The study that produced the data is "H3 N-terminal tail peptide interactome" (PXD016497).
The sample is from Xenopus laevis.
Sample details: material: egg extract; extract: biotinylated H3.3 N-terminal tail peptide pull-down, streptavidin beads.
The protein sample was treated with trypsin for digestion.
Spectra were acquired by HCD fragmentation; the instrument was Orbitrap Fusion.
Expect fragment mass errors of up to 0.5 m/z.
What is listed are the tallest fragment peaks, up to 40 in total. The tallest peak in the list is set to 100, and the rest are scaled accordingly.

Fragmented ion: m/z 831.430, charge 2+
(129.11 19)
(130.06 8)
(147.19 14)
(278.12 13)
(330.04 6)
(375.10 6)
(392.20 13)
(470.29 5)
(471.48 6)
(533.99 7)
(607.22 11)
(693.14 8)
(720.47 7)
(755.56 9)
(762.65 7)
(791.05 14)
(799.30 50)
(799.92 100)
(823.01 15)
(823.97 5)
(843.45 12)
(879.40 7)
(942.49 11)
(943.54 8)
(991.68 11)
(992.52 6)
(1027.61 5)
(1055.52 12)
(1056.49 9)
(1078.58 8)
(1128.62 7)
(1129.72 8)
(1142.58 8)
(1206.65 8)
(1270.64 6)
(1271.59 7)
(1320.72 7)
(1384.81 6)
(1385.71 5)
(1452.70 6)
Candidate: (ac)-MM(ox)GRPVLVLSQNMK
ID confidence: leaning
Other candidates: (ac)-M(ox)MGRPVLVLSQNMK (doubtful)
Same sequence; the site is what is uncertain.
What each peak is, assuming the first:
mz,ion
129.11,y1-H2O
147.19,y1
278.12,y2
375.10,y3-NH3
392.20,y3
607.22,y5
693.14,b12^2
720.47,y6
843.45,b7
942.49,b8
943.54,b8 M+1
1027.61,a9
1055.52,b9
1056.49,b9 M+1
1128.62,y10
1142.58,b10
1270.64,b11
1384.81,b12
1385.71,b12 M+1